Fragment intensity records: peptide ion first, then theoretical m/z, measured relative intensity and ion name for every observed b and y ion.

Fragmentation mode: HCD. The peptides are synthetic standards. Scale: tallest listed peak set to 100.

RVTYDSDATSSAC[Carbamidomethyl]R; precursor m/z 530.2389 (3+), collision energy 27
175.119 [5] "y1+"
247.113 [1] "y4++"
256.177 [3] "b2+"
290.629 [6] "y5++"
318.161 [5] "b5++"
335.150 [7] "y2+"
341.153 [10] "y6++"
357.224 [12] "b3+"
361.677 [2] "b6++"
376.671 [1] "y7++"
406.187 [24] "y3+"
419.190 [8] "b7++"
454.709 [9] "b8++"
493.219 [56] "y4+"
505.233 [17] "b9++"
520.288 [14] "b4+"
580.251 [100] "y5+"
635.315 [30] "b5+"
681.298 [55] "y6+"
722.347 [16] "b6+"
752.336 [11] "y7+"
837.374 [82] "b7+"
867.362 [3] "y8+"
908.411 [49] "b8+"
1009.458 [6] "b9+"
1096.491 [1] "b10+"

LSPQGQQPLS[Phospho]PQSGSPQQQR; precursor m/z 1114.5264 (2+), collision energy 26
175.119 [4] "y1+"
303.178 [5] "y2+"
426.235 [2] "b4+"
431.236 [4] "y3+"
611.315 [10] "b6+"
656.347 [27] "y5+"
739.373 [39] "b7+"
743.379 [8] "y6+"
745.343 [4] "y13++"
800.401 [13] "y7+"
809.373 [1] "y14++"
836.426 [2] "b8+"
873.402 [2] "y15++"
887.433 [12] "y8+"
901.913 [8] "y16++"
949.510 [8] "b9+"
1014.468 [100] "y18++"
1057.984 [6] "y19++"
1112.544 [39] "y10+"
1279.543 [6] "y11+"
1341.620 [3] "b12+"
1489.679 [30] "y13+"
1572.705 [2] "b15+"

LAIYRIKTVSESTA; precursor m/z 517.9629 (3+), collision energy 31
185.128 [100] "b2+"
191.103 [76] "y2+"
278.135 [5] "y3+"
298.213 [14] "b3+"
480.305 [3] "b8++"
494.209 [3] "y5+"
529.840 [4] "b9++"
546.306 [13] "y10++"
617.377 [23] "b5+"
627.838 [10] "y11++"
637.877 [19] "b11++"
681.393 [34] "b12++"
684.380 [47] "y12++"
719.899 [34] "y13++"
730.461 [20] "b6+"
731.917 [10] "b13++"
858.556 [11] "b7+"
959.604 [4] "b8+"
1058.672 [4] "b9+"
1091.605 [4] "y10+"

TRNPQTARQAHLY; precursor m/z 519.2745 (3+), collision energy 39
182.081 [14] "y1+"
258.156 [5] "b2+"
295.165 [11] "y2+"
299.159 [2] "b5++"
349.683 [1] "b6++"
372.199 [14] "b3+"
432.224 [2] "y3+"
463.252 [13] "b8++"
527.281 [26] "b9++"
562.800 [84] "b10++"
597.310 [3] "b5+"
631.320 [100] "y5+"
687.871 [1] "b12++"
698.358 [1] "b6+"
769.395 [1] "b7+"
959.506 [2] "y8+"
1124.592 [3] "b10+"

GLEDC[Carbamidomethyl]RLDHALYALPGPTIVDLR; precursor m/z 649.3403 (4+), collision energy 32
171.113 [7] "b2+"
175.119 [5] "y1+"
288.203 [69] "y2+"
403.230 [9] "y3+"
407.245 [23] "y7++"
484.282 [26] "y9++"
502.298 [25] "y4+"
548.746 [17] "b9++"
584.264 [55] "b10++"
615.382 [24] "y5+"
640.806 [56] "b11++"
716.430 [23] "y6+"
722.338 [67] "b12++"
757.856 [100] "b13++"
813.483 [16] "y7+"
814.398 [21] "b14++"
870.504 [23] "y8+"
891.436 [6] "b16++"
959.425 [4] "b8+"
967.557 [11] "y9+"
1096.484 [2] "b9+"
1167.521 [2] "b10+"
1280.605 [1] "b11+"
1514.706 [1] "b13+"
1627.790 [3] "b14+"

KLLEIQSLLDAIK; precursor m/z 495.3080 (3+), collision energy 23
147.113 [4] "y1+"
242.186 [2] "b2+"
260.197 [2] "y2+"
280.176 [4] "y5++"
299.202 [2] "b5++"
331.234 [5] "y3+"
336.718 [6] "y6++"
355.270 [6] "b3+"
363.231 [18] "b6++"
380.234 [7] "y7++"
406.747 [9] "b7++"
444.263 [9] "y8++"
446.261 [22] "y4+"
463.289 [2] "b8++"
484.313 [44] "b4+"
500.806 [3] "y9++"
559.345 [73] "y5+"
577.345 [1] "b10++"
597.397 [56] "b5+"
612.864 [2] "b11++"
669.406 [1] "b12++"
672.429 [23] "y6+"
725.456 [13] "b6+"
759.461 [100] "y7+"
812.488 [20] "b7+"
887.520 [7] "y8+"
925.572 [7] "b8+"
1224.720 [1] "b11+"

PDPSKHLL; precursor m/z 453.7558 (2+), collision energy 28
132.102 [24] "y1+"
213.087 [80] "b2+"
245.186 [56] "y2+"
331.666 [41] "b6++"
382.245 [60] "y3+"
388.208 [100] "b7++"
510.340 [14] "y4+"
525.267 [17] "b5+"
662.326 [61] "b6+"
775.410 [20] "b7+"

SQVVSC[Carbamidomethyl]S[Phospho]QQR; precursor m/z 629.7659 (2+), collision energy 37
175.119 [6] "y1+"
216.098 [100] "b2+"
303.178 [3] "y2+"
315.166 [27] "b3+"
414.235 [2] "b4+"
431.236 [6] "y3+"
501.267 [1] "b5+"
598.234 [2] "y4+"
661.297 [3] "b6+"
758.265 [2] "y5+"
845.297 [14] "y6+"
944.366 [10] "y7+"
1043.434 [5] "y8+"

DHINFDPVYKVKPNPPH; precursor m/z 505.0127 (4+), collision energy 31
156.077 [56] "y1+"
253.093 [70] "b2+"
253.130 [25] "y2+"
281.143 [9] "y5++"
314.148 [4] "b5++"
345.190 [3] "y6++"
350.182 [45] "y3+"
360.538 [8] "y9+++"
366.177 [31] "b3+"
371.661 [9] "b6++"
393.561 [2] "y10+++"
394.724 [8] "y7++"
420.188 [9] "b7++"
425.912 [100] "y11+++"
458.772 [23] "y8++"
464.225 [2] "y4+"
480.220 [33] "b4+"
513.277 [3] "y13+++"
540.303 [73] "y9++"
551.291 [4] "y14+++"
561.278 [21] "y5+"
588.986 [4] "y15+++"
589.838 [13] "y10++"
621.325 [1] "b16+++"
627.289 [25] "b5+"
638.364 [35] "y11++"
689.373 [13] "y6+"
695.878 [4] "y12++"
742.315 [54] "b6+"
769.412 [5] "y13++"
788.441 [15] "y7+"
826.433 [4] "y14++"
839.368 [4] "b7+"
916.536 [4] "y8+"
938.437 [2] "b8+"
1079.600 [4] "y9+"

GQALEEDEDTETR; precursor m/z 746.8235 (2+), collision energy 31
175.119 [4] "y1+"
186.087 [67] "b2+"
257.124 [85] "b3+"
276.167 [13] "y2+"
370.208 [8] "b4+"
405.209 [5] "y3+"
499.251 [5] "b5+"
506.257 [19] "y4+"
562.223 [1] "y9++"
618.765 [2] "y10++"
621.284 [14] "y5+"
628.294 [1] "b6+"
654.284 [2] "y11++"
750.326 [21] "y6+"
865.353 [41] "y7+"
994.396 [73] "y8+"
1123.439 [100] "y9+"
1236.523 [44] "y10+"
1307.560 [38] "y11+"

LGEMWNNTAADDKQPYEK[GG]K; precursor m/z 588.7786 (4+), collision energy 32
147.113 [9] "y1+"
171.113 [19] "b2+"
300.155 [23] "b3+"
389.251 [22] "y2+"
389.708 [7] "y5++"
431.196 [10] "b4+"
517.785 [3] "y7++"
518.293 [15] "y3+"
575.299 [15] "y8++"
617.275 [7] "b5+"
632.812 [12] "y9++"
668.331 [33] "y10++"
681.357 [9] "y4+"
703.849 [30] "y11++"
731.318 [7] "b6+"
754.373 [9] "y12++"
778.409 [100] "y5+"
845.361 [5] "b7+"
868.416 [4] "y14++"
906.468 [7] "y6+"
1034.563 [5] "y7+"

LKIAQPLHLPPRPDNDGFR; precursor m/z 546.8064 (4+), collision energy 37
175.119 [31] "y1+"
242.186 [17] "b2+"
322.187 [4] "y2+"
355.270 [5] "b3+"
379.209 [43] "y3+"
451.285 [4] "b8++"
474.241 [16] "y12+++"
537.260 [10] "y9++"
544.286 [8] "y14+++"
585.786 [100] "y10++"
608.279 [23] "y5+"
642.328 [34] "y11++"
710.858 [33] "y12++"
767.400 [16] "y13++"
815.926 [59] "y14++"
820.358 [14] "y7+"
879.955 [5] "y15++"
901.562 [3] "b8+"
915.474 [8] "y16++"

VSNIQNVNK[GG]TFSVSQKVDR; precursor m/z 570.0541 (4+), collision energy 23
175.119 [2] "y1+"
187.108 [18] "b2+"
301.151 [6] "b3+"
366.704 [1] "y6++"
414.235 [4] "b4+"
459.754 [4] "y8++"
470.256 [2] "y11+++"
508.271 [6] "y12+++"
517.309 [1] "y4+"
533.288 [8] "y9++"
541.293 [4] "y13+++"
542.293 [3] "b5+"
556.296 [2] "b9++"
579.308 [9] "y14+++"
583.812 [15] "y10++"
621.994 [22] "y15+++"
656.336 [3] "b6+"
659.689 [24] "y16+++"
663.357 [4] "b17+++"
697.703 [80] "y17+++"
701.699 [1] "b18+++"
704.881 [4] "y11++"
726.714 [100] "y18+++"
732.400 [3] "y6+"
755.405 [6] "b7+"
761.902 [10] "y12++"
811.436 [3] "y13++"
868.458 [11] "y14++"
869.448 [4] "b8+"
932.487 [12] "y15++"
989.029 [2] "y16++"

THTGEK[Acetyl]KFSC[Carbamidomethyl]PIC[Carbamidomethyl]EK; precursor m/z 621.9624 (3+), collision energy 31
147.113 [11] "y1+"
239.114 [95] "b2+"
276.155 [4] "y2+"
323.665 [2] "y5++"
340.162 [13] "b3+"
436.186 [25] "y3+"
486.251 [4] "b8++"
526.226 [3] "b5+"
549.270 [3] "y4+"
584.778 [3] "y9++"
609.782 [3] "b10++"
646.323 [45] "y5+"
669.831 [14] "y10++"
696.331 [16] "b6+"
734.352 [4] "y11++"
762.863 [23] "y12++"
806.354 [17] "y6+"
813.387 [100] "y13++"
893.386 [39] "y7+"
1040.454 [37] "y8+"
1168.549 [8] "y9+"